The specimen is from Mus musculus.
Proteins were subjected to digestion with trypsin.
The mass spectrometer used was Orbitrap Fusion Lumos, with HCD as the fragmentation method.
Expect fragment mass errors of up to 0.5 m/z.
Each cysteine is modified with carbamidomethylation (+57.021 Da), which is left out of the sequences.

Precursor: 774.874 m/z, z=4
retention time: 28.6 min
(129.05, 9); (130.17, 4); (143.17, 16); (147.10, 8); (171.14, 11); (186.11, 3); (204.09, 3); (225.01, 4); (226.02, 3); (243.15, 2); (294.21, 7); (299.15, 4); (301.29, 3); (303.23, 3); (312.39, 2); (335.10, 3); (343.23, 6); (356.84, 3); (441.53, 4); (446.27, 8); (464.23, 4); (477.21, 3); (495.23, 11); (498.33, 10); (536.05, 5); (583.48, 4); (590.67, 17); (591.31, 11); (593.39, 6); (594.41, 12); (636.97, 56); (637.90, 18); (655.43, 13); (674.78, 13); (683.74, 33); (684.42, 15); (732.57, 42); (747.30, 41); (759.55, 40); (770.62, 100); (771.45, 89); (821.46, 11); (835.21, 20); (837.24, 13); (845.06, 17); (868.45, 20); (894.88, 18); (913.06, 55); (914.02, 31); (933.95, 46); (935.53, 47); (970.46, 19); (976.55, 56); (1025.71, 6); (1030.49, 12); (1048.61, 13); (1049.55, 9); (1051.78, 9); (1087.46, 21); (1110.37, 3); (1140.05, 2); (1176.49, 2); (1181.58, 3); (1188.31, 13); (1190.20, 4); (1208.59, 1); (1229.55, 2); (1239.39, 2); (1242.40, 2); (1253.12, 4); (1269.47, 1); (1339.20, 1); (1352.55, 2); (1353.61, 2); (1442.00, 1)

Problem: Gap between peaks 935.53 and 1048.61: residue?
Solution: gap=113.08; residue=leucine or isoleucine (L/I); residue mass=113.08

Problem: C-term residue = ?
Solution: K, lysine.

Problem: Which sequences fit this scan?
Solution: AVQNSSRHDGKEVDEGDSHLNVQVSNFK
Certainty: firm

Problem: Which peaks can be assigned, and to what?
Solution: y1-H2O (129.05) | a2 (143.17) | y1 (147.10) | b2 (171.14) | y2 (294.21) | b3 (299.15) | y4-H2O (477.21) | y4 (495.23) | b9++ (498.33) | b11++ or y16-H2O+++ (590.67) | y10++ (593.39) | y5 (594.41) | y11++ (636.97) | b12++ (655.43) | b19+++ (683.74) | b21+++ (759.55) | precursor-H2O++++ (770.62) | y7 (821.46) | b23+++ (835.21) | y15++ (845.06) | b24+++ (868.45) | y16++ (894.88) | b17++ (913.06) | y8 (935.53) | y26-H2O+++ or y26-NH3+++ (970.46) | y26+++ (976.55) | y9-H2O (1030.49) | y9 (1048.61) | y9 13C (1049.55) | y19++ (1051.78) | b22++ (1188.31)

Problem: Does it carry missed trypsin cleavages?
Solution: 2 left uncut: after R7 and K11.